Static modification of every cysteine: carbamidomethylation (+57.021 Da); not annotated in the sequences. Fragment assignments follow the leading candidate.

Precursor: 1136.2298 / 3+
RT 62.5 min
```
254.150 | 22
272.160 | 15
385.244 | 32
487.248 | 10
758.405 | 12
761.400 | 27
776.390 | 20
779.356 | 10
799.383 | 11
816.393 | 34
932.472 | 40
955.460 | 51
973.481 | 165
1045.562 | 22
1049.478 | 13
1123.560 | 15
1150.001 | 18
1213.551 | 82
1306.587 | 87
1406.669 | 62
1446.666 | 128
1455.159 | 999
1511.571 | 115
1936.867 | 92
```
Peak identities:
- 761.400: y6
- 973.481: y8
- 487.248: y8²⁺
- 1049.478: y18²⁺
- 1213.551: y22²⁺
- 1306.587: y23²⁺
- 1406.669: y25²⁺
- 1455.159: y26²⁺
- 272.160: b3
- 385.244: b4
- 955.460: y8-H2O
- 1446.666: y26-NH3²⁺
- 254.150: b3-H2O
Peptide candidates:
1. GTLLIPSLWGASLQGYENAAEFDPDRFGPER - 90%
Elemental formula: C154H228N40O48
Calculated monoisotopic mass: 3405.6630 Da
Share of listed intensity explained: 81%
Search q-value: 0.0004
From protein: C-22 sterol desaturase (PPAR00522_LOCUS12747, A0A7S0V0I1)
Measured neutral mass: 3405.668 Da

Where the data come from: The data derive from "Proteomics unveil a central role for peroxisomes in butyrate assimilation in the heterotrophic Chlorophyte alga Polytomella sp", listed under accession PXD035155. Source organism: Polytomella sp. SAG 198.80. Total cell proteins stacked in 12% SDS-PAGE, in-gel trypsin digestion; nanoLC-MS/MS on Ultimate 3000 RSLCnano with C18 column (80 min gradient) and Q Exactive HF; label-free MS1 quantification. Experimental condition: strain: SAG 198.80; material: cells; medium: HBP medium with butyrate (1 gC/L); time: exponential growth phase. The peptides come from proteins digested with trypsin. Acquisition instrument: Q Exactive HF.